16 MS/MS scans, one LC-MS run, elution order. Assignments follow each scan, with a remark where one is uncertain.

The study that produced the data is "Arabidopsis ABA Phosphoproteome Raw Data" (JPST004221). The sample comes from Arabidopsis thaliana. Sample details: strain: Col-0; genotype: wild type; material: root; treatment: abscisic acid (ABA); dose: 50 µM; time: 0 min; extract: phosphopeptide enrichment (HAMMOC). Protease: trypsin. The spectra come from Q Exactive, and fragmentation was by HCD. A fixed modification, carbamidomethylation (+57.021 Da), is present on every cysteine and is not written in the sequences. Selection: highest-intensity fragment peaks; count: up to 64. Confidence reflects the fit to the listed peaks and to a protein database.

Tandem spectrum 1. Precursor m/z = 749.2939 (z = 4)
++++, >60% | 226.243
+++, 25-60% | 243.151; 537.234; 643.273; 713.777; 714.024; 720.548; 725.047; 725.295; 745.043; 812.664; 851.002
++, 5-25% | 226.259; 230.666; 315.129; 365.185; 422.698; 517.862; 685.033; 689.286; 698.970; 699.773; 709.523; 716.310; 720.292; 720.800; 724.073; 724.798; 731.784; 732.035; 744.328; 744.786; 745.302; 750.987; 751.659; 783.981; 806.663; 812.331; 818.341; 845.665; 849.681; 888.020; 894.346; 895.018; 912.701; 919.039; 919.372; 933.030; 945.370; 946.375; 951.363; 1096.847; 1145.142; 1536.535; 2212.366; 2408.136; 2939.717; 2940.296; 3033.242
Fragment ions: no assignments
Peptide call: unassigned

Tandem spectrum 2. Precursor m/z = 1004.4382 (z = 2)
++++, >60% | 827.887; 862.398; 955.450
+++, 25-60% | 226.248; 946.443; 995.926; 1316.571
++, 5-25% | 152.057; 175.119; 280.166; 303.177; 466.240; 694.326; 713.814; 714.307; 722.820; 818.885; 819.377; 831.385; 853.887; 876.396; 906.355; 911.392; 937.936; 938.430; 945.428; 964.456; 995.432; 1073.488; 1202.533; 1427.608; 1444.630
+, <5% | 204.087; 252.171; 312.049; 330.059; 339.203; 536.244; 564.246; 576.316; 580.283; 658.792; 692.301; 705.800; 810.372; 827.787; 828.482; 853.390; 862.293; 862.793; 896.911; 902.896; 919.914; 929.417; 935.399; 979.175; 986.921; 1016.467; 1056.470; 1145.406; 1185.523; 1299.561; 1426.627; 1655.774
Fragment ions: no assignments
Peptide call: unidentified

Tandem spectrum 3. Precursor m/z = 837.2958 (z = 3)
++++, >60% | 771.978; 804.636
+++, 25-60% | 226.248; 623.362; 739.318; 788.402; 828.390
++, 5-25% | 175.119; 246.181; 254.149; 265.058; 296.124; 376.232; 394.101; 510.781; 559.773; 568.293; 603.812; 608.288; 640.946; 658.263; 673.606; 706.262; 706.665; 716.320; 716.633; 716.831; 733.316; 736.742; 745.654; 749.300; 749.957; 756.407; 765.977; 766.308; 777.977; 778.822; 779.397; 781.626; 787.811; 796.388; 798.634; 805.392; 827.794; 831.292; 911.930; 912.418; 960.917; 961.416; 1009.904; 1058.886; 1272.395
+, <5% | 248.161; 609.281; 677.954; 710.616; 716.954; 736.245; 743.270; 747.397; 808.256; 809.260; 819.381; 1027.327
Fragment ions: no assignments
Peptide call: unknown

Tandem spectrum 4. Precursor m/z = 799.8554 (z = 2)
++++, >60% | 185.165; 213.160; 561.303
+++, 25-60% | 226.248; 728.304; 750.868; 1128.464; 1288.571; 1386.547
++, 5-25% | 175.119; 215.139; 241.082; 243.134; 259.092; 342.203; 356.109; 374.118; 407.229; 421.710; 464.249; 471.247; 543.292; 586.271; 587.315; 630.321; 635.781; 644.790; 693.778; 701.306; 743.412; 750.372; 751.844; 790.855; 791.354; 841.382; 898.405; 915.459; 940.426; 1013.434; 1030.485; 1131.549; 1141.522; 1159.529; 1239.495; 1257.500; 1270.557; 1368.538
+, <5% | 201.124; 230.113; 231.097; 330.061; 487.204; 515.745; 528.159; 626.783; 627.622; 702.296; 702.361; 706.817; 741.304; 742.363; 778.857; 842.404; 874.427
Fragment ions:
  175.12 y1
  215.14 a2
  243.13 b2
  342.20 b3
  471.25 b4
  515.75 y9-H3PO4++
  586.27 b5
  750.87 prec-H3PO4++
  790.86 prec-H2O++
  791.35 prec-NH3++
  915.46 y8-H3PO4
  1013.43 y8
  1030.49 y9-H3PO4
  1128.46 y9
  1159.53 y10-H3PO4
  1239.50 y10-H2O
  1257.50 y10
Peptide call: EIVEDS[Phospho]VTTSPWR, 15%; alternatively EIVEDSVTTS[Phospho]PWR, 15%; alternatively EIVEDSVT[Phospho]TSPWR, 5%
Positional isomers that this scan does not fully resolve.

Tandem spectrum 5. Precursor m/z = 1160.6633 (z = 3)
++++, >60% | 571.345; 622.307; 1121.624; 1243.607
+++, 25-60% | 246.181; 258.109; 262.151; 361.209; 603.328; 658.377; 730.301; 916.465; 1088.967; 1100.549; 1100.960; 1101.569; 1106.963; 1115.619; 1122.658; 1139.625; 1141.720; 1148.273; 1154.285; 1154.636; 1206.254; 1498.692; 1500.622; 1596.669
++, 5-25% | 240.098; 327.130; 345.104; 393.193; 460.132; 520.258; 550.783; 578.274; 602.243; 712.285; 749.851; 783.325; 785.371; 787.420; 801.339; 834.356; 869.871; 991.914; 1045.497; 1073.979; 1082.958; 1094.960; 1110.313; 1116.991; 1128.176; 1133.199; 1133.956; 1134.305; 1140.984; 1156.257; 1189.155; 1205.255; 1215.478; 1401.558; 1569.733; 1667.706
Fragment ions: no assignments
Peptide call: none found

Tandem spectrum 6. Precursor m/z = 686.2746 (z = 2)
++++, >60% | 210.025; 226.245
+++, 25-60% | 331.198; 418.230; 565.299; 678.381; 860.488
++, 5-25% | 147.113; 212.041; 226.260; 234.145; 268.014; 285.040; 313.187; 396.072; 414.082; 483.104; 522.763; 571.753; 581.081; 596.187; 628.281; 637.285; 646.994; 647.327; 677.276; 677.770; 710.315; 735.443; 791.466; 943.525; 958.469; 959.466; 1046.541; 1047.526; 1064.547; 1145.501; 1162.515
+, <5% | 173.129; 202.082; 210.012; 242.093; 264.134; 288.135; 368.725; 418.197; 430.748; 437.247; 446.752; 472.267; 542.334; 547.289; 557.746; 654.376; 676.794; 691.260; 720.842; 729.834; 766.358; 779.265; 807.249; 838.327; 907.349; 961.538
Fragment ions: no assignments
Peptide call: no peptide assigned

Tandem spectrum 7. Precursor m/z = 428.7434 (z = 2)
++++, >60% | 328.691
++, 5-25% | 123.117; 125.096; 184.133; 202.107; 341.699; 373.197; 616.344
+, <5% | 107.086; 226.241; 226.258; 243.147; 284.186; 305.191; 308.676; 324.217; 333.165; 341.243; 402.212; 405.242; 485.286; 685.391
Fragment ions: no assignments
Peptide call: no confident match

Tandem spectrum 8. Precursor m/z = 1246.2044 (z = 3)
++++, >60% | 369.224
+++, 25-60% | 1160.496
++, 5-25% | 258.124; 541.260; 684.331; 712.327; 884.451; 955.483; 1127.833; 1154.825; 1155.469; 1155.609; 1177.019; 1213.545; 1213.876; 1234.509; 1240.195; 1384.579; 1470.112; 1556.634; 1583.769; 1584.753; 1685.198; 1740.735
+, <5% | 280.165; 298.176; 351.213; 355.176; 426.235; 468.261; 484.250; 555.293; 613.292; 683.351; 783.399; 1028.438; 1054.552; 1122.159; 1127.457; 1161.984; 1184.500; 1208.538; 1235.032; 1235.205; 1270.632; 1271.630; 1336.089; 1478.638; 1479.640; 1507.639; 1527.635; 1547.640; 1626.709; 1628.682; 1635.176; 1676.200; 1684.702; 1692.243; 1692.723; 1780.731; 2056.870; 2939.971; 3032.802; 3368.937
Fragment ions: no assignments
Peptide call: not identified

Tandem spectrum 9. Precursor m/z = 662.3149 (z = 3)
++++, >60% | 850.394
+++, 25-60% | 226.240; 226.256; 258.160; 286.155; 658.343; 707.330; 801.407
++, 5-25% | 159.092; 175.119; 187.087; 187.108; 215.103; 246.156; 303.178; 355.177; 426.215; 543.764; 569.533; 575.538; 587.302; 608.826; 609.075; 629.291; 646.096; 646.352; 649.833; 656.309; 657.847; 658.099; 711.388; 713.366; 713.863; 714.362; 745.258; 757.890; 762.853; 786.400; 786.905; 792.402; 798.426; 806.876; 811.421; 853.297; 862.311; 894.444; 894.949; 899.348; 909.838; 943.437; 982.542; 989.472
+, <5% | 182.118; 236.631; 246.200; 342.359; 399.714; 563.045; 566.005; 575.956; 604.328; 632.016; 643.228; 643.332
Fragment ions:
  159.09 imm. W
  175.12 y1
  258.16 a2
  286.16 b2
  303.18 y2
  355.18 b3-H2O
  426.22 b4-H2O
  629.29 y15+++
  656.31 prec-H2O+++
  658.34 y11-H3PO4++
  707.33 y11++
  757.89 y13-H3PO4++
  762.85 y12-NH3++
  801.41 y14-H3PO4++
  806.88 y13++
  850.39 y14++
  894.44 y15-H3PO4++
  894.95 y15-H3PO4++ iso1
  943.44 y15++
Peptide call: VWSAQPFS[Phospho]SLDRVEQR, 45%; alternatively VWSAQPFSS[Phospho]LDRVEQR, 45%
Positional isomers that this scan does not fully resolve.

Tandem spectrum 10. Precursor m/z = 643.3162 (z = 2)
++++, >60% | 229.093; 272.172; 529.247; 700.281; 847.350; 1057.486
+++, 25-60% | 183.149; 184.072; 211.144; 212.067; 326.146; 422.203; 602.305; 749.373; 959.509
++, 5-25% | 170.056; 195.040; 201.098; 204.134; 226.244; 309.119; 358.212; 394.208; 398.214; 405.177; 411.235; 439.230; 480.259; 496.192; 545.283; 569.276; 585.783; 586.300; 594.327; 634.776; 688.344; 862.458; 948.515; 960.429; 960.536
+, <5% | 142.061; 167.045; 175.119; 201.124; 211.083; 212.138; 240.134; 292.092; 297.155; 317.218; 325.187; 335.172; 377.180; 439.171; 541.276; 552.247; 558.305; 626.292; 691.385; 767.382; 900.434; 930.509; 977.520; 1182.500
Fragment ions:
  204.13 y2
  240.13 b3-H3PO4
  297.16 b4-H3PO4
  317.22 y3
  594.33 prec-H3PO4++
  691.39 y6
  930.51 y9-H2O
  948.52 y9
Peptide call: GS[Phospho]LGSLNM[Oxidation]IIGK, 30%; alternatively GSLGS[Phospho]LNM[Oxidation]IIGK, 15%
Positional isomers that this scan does not fully resolve.

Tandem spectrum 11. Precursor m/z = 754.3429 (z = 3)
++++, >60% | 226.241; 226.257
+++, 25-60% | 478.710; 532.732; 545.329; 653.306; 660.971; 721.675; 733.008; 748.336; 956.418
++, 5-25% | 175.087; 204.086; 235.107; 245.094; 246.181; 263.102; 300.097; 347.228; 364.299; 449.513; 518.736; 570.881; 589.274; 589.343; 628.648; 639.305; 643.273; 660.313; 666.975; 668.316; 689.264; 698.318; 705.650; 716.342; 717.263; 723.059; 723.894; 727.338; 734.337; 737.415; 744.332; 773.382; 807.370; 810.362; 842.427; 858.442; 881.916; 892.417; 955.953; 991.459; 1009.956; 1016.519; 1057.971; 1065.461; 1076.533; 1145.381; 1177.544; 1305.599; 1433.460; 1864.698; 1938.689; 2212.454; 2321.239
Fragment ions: no assignments
Peptide call: unknown

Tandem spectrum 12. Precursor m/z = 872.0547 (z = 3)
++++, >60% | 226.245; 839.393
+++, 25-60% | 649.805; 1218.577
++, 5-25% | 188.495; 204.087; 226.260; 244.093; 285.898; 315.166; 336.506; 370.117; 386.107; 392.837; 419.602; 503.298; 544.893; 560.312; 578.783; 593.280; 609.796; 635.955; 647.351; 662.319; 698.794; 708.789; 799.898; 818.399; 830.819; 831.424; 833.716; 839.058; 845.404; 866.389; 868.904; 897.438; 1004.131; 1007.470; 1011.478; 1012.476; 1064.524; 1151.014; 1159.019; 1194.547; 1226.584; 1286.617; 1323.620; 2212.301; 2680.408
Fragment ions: no assignments
Peptide call: none found

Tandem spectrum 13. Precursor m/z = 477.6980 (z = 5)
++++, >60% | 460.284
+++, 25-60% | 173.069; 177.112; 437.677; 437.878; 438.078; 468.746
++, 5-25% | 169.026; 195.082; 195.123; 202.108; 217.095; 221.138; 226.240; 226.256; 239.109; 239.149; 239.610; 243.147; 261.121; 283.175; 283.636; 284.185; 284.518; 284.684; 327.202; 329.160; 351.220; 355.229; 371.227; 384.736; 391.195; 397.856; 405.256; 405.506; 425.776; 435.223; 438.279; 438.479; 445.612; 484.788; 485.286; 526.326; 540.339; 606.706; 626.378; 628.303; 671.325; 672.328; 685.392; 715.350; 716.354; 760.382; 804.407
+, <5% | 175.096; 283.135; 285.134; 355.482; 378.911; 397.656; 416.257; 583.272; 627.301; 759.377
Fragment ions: no assignments
Peptide call: none found

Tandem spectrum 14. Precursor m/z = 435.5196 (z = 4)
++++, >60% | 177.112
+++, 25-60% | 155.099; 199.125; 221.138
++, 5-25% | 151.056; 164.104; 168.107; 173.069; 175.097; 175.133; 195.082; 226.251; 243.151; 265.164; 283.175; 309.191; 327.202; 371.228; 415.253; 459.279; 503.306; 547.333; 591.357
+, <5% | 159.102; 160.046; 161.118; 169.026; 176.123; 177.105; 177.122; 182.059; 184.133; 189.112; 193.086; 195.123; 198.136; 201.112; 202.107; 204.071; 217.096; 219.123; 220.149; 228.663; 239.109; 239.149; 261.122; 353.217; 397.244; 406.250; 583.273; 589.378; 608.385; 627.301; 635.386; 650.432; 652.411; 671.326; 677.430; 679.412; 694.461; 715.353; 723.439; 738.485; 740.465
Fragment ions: no assignments
Peptide call: unidentified

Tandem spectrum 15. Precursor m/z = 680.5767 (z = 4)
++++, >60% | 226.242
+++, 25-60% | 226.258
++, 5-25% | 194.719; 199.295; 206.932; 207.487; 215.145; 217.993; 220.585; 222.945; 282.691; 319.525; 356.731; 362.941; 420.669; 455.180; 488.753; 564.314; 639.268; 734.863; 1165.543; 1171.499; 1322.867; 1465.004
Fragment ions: no assignments
Peptide call: no confident match

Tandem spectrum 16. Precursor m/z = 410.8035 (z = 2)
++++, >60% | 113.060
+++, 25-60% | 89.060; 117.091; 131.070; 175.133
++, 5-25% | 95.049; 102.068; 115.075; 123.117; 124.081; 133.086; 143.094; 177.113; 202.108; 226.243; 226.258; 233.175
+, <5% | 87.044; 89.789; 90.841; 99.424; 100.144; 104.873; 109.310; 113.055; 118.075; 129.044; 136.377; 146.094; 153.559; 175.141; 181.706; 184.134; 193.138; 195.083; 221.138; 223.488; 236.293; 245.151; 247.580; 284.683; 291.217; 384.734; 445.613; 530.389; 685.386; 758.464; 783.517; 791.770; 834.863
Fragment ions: no assignments
Peptide call: none found